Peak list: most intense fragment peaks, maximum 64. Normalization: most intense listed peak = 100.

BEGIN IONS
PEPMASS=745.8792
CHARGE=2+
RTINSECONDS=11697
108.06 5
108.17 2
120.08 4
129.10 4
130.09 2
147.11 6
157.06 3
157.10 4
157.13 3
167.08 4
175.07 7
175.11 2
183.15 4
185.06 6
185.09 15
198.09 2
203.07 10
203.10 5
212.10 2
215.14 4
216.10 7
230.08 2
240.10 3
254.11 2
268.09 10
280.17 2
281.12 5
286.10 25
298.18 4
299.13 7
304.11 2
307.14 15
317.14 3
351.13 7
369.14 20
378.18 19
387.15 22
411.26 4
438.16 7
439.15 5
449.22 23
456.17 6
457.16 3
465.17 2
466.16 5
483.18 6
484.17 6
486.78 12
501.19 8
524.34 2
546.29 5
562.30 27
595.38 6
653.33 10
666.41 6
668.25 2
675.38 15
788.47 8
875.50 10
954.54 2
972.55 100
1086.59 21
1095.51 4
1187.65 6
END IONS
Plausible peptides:
1) DSTTNPSLILAAC[Carbamidomethyl]K, firm
Monoisotopic mass: 1489.7446 Da | Bonds covered: 12 of 13 | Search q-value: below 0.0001 | Neutral mass: 1489.744 Da
Fragment ions: 129.10 y1-18, 130.09 y1-17, 147.11 y1, 157.10 int PS-28, 167.08 int PS-18, 175.07 a2, 175.11 int TT-28, 185.06 b2-18, 185.09 int PS, 198.09 int TN-18, 203.07 b2, 203.10 int TT, 212.10 int NP, 216.10 int TN, 280.17 int PSL-18, 281.12 int NPS-18, 286.10 b3-18, 298.18 int PSL, 299.13 int NPS, 304.11 b3, 307.14 y2, 317.14 int TTN, 378.18 y3, 387.15 b4-18, 411.26 int PSLI, 449.22 y4, 486.78 y9(2+), 501.19 b5-18, 524.34 int PSLIL, 562.30 y5, 595.38 int PSLILA, 675.38 y6, 788.47 y7, 875.50 y8, 954.54 y9-18, 972.55 y9, 1086.59 y10, 1187.65 y11

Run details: The specimen is from Trichoplax sp. H2. Sample conditions: material: whole animals. The proteins had been digested by trypsin. Mass spectrometer Q Exactive, fragmentation HCD.